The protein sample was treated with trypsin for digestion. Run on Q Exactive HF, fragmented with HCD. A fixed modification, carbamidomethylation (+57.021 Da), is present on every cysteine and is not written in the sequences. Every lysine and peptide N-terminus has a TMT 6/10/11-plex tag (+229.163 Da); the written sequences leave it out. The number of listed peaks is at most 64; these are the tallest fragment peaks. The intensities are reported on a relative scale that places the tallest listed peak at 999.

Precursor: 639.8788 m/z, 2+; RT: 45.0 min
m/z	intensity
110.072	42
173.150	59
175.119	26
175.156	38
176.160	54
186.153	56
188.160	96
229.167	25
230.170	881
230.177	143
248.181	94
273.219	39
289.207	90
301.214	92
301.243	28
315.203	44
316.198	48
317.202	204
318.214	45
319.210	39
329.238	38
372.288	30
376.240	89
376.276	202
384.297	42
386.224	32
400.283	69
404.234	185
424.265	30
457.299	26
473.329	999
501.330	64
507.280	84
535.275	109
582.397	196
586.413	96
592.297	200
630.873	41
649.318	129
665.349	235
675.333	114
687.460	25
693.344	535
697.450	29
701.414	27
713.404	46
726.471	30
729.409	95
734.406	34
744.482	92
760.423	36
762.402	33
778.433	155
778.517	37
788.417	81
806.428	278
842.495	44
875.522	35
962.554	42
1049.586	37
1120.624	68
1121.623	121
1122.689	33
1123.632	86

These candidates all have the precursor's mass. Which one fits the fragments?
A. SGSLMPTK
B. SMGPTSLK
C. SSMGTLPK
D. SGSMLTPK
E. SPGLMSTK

The answer is C. Per candidate, the matched b and y ions number 3 for A, 3 for B, 13 for C, 7 for D and 3 for E.

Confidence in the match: 0.99
Peak annotations:
m/z 230.170: tag ion
m/z 289.207: a1
m/z 317.202: b1
m/z 376.240: a2
m/z 376.276: y1
m/z 386.224: b2-H2O
m/z 404.234: b2
m/z 473.329: y2
m/z 507.280: a3
m/z 535.275: b3
m/z 586.413: y3
m/z 592.297: b4
m/z 630.873: precursor-H2O++
m/z 665.349: a5
m/z 675.333: b5-H2O
m/z 687.460: y4
m/z 693.344: b5
m/z 726.471: y5-H2O
m/z 744.482: y5
m/z 778.433: a6
m/z 788.417: b6-H2O
m/z 806.428: b6
m/z 875.522: y6
m/z 962.554: y7